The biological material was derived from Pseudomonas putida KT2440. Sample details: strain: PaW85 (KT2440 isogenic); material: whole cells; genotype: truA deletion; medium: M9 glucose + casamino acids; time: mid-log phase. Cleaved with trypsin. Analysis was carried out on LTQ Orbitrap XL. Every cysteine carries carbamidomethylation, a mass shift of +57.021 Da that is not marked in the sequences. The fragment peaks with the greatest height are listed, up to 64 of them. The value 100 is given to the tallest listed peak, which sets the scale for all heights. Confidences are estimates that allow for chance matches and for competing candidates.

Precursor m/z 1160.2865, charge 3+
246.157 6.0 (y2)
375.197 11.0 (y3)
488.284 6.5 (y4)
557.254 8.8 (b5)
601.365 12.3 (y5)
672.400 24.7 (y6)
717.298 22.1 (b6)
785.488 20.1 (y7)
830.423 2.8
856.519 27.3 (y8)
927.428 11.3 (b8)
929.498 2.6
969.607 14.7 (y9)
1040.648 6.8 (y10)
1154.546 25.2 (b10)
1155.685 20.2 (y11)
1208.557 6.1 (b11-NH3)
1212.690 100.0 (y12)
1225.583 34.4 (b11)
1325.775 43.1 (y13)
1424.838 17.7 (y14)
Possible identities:
- VEQEACPLNLAPTSSTTAALVLGDALAIALLEAR - confident, 99%
PTMs: only the fixed ones
Elemental formula: C151H256N40O51S
Monoisotopic mass: 3477.8389 Da
Precursor mass error: -0.3 ppm
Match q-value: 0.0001
From protein: Arabinose 5-phosphate isomerase (kdsD, Q88P95)
Residues: 144-177
Protein's organism: Pseudomonas putida